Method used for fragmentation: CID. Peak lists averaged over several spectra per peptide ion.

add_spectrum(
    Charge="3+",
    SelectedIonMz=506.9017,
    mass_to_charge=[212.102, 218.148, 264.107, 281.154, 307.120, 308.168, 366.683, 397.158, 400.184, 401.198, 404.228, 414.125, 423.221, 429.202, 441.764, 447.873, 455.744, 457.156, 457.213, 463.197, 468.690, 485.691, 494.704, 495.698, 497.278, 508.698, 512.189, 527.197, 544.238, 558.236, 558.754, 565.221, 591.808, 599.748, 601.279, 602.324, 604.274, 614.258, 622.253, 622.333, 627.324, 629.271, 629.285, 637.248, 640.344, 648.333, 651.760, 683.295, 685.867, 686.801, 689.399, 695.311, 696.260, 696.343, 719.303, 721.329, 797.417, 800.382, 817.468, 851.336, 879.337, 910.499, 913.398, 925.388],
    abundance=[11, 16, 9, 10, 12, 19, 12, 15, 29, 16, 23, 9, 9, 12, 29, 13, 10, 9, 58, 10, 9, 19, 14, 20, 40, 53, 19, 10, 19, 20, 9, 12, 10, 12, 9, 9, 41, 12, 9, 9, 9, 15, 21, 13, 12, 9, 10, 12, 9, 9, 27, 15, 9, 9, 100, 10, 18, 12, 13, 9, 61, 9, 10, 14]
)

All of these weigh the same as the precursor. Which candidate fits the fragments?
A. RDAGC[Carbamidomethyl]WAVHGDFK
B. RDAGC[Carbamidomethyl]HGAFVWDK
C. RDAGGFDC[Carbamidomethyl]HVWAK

Answer: C
For the b and y ions, the match counts are 2 for A, 3 for B and 12 for C.

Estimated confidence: confident
Peak annotations: 218.15 (y2), 397.16 (internal C[Carbamidomethyl]HV), 400.18 (b4), 404.23 (y3), 457.21 (b5), 508.70 (b9²⁺), 512.19 (internal DC[Carbamidomethyl]HV), 558.24 (b10²⁺), 604.27 (b6), 640.34 (y5), 686.80 (b12²⁺), 719.30 (b7), 800.38 (y6), 851.34 (a8), 879.34 (b8)